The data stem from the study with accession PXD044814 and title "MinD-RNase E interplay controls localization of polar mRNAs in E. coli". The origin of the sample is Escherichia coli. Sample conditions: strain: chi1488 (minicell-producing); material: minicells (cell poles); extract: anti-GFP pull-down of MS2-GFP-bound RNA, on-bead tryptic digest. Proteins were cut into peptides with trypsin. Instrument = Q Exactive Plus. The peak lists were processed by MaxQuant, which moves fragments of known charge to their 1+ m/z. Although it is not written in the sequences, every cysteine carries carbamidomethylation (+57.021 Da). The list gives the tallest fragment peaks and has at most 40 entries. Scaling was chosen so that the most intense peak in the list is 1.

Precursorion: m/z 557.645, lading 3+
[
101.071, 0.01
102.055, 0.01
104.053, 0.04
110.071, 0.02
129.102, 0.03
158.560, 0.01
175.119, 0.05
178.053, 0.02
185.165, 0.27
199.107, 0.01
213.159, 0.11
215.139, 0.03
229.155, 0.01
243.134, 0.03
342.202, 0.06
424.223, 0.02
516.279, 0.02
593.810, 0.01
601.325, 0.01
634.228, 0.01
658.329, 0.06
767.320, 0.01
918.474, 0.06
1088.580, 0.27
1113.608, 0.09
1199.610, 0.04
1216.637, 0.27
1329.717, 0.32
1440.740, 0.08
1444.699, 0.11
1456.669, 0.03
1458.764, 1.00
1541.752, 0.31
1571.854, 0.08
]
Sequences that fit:
  VIELQGIAGTSAARER, very strong
Modified residues: none
Molecular formula: C70H123N23O24
Backbone bonds with an ion: 9 of 15
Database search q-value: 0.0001
From protein: Ribose import binding protein RbsB (rbsB, P02925)
Protein positions: 151-166
Organism: Escherichia coli
Neutral mass: 1669.913 Da
Residues whose order the peaks leave open: G9-E15
Fragment matches:
Imm-Q	101.07
Imm-E	102.06
y1	175.12
a2	185.17
b2	213.16
IE-CO internal	215.14
IE internal	243.13
b3	342.20
y8++	424.22
y10++	516.28
y9	918.47
y11	1088.58
y12-NH3	1199.61
y12	1216.64
y13	1329.72
y14	1458.76
y15	1571.85